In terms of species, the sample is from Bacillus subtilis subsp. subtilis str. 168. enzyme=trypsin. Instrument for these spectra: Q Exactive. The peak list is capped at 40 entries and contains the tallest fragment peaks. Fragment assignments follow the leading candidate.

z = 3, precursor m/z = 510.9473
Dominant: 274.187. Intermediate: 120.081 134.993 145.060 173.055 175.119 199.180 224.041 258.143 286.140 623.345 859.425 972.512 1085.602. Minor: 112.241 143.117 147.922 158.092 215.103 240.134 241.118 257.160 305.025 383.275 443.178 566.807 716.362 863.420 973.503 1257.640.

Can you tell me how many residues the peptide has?
Length: 13 residues.

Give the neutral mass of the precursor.
(m/z − 1.00728) × 3 = 1529.820 Da.

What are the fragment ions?
m/z 120.08: imm(F)
m/z 145.06: a2
m/z 158.09: y1-NH3
m/z 173.06: b2
m/z 175.12: y1
m/z 215.10: internal DV
m/z 257.16: y2-NH3
m/z 258.14: a3
m/z 274.19: y2
m/z 286.14: b3
m/z 383.28: internal LIR
m/z 443.18: internal PETD
m/z 566.81: y9 2+
m/z 623.35: y10 2+
m/z 716.36: y6
m/z 863.42: y7
m/z 1257.64: b11

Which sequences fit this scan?
1. N[Deamidated]GLLIRFPETDVR (95%)

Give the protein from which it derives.
DNA gyrase subunit A (gyrA, P05653), residues 667 to 679.

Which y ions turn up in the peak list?
y1, y2, y6, y7, y9 and y10.

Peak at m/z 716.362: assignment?
The annotation at m/z 716.362 is y6, which stands for the last 6 residues (PETDVR), charge 1+.